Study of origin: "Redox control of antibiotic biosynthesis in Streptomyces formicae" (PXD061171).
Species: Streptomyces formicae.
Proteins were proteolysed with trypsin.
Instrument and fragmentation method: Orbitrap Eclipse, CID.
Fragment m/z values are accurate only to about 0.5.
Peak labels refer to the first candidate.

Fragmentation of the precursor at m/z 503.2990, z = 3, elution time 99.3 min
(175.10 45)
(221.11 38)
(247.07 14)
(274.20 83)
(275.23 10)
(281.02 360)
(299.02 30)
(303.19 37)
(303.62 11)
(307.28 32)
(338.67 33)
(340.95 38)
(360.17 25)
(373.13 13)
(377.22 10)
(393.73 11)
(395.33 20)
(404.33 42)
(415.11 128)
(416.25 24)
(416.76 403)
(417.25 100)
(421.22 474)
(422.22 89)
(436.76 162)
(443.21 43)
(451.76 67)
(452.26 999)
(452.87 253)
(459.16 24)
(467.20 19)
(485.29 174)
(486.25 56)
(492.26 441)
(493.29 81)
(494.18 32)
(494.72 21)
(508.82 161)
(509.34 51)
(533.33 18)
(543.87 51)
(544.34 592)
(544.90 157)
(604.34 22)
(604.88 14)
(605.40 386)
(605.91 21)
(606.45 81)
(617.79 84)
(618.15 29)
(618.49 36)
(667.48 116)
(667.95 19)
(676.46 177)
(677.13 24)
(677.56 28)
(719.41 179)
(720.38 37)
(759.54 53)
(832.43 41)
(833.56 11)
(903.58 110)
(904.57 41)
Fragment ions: y1 +R (175.10) | y2 +V (274.20) | y3 +F (421.22) | y4 +A (492.26) | y5 +L (605.40) | y5 2+ (303.19) | y6 +A (676.46) | y6 2+ (338.67) | y7 2+ +L (395.33) | b2 +(tmtpro)-EV (533.33) | b3 +A (604.34) | b4 +D (719.41) | b5 +L (832.43) | b5 2+ (416.76) | b6 +A (903.58) | b6 2+ (452.26) | b7 2+ +L (508.82) | b8 2+ +A (544.34) | b9 2+ +F (617.79) | b10 2+ +V (667.48) | y3-NH3 (404.33) | y3 isotope (422.22) | y4 isotope (493.29) | b4 isotope (720.38) | b5 isotope (833.56)
Suggested sequence: (tmtpro)-EVADLALAFVR
Match probability: 99%
Formula: C63[13C]7H115N15[15N]2O19
Theoretical neutral mass: 1506.8731 Da
Taxon: Streptomyces formicae